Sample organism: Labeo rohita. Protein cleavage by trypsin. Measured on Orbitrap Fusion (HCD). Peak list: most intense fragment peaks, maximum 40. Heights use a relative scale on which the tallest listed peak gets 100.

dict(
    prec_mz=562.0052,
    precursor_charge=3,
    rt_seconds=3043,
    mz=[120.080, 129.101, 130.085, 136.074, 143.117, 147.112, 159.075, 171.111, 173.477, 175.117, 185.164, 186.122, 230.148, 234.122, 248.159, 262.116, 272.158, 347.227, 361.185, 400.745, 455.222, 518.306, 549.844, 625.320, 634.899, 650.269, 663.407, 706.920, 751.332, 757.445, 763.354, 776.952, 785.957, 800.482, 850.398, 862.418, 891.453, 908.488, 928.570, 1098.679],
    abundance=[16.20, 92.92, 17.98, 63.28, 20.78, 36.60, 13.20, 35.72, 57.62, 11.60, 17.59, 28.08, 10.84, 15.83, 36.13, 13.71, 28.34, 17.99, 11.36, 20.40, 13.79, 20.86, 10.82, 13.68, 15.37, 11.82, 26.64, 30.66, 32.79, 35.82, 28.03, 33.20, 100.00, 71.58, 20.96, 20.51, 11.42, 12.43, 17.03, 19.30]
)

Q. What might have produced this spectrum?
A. {"IGTSGGIGLKPGTVVVTK": "99%"}

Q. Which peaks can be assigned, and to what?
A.
129.101 → y1-H2O
130.085 → y1-NH3
143.117 → a2
147.112 → y1
159.075 → int. GT
171.111 → b2
230.148 → y2-H2O
248.159 → y2
272.158 → b3
347.227 → y3
400.745 → y8^2
455.222 → b6-H2O
549.844 → y11^2
625.320 → b8-H2O
634.899 → y13^2
663.407 → y14^2
706.920 → y15^2
757.445 → y16^2
776.952 → y17-H2O^2
785.957 → y17^2
800.482 → y8
928.570 → y9
1098.679 → y11

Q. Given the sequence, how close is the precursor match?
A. Using the theoretical m/z of 562.0050, one obtains an error of +0.4 ppm.

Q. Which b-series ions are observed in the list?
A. b2 and b3.